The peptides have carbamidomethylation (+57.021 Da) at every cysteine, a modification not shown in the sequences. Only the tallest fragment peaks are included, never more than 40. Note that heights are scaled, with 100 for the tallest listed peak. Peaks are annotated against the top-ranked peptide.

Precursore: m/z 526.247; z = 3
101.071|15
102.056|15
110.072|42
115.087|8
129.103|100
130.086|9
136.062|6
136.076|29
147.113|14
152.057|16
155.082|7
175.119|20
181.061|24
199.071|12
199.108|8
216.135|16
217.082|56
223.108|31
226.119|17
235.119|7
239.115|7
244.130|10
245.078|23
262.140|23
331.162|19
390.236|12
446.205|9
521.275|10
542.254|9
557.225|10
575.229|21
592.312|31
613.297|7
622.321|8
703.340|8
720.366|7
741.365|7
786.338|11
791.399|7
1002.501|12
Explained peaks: 147.113 y1 +K | 262.140 y2 +D | 390.236 y3 +K | 521.275 y4 +M | 592.312 y5 +A | 720.366 y6 +Q | 791.399 y7 +A | 1002.501 y9 +PN | 245.078 b2 +DE | 575.229 b5 +SKD | 786.338 b7 +PN | 129.103 y1-H2O | 130.086 y1-NH3 | 244.130 y2-H2O | 703.340 y6-NH3 | 557.225 b5-H2O | 217.082 a2 | 331.162 int. SKD | 446.205 int. AMKD | 101.071 immonium Q | 102.056 immonium E
Possible sequences: {"DESKDPNAQAMKDK": "high, 99%"}
Modified residues: none | Molecular formula: C63H105N19O26S | Calculated mass: 1575.7199 Da | Source protein: Eukaryotic translation initiation factor 3 subunit G (eif3g, Q6MFP4) | Observed mass: 1575.719 Da | Stretches of unproven order: D1-E2, S3-D5, P6-N7

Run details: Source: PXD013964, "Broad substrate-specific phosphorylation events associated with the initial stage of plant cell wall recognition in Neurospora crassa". The sample was sourced from Neurospora crassa. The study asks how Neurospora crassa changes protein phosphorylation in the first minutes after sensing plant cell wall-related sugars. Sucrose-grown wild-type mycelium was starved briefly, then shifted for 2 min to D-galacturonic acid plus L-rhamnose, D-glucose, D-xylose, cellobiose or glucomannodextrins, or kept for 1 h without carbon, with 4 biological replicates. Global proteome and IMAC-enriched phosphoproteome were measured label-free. The digesting enzyme was trypsin. Spectra were acquired on Q Exactive.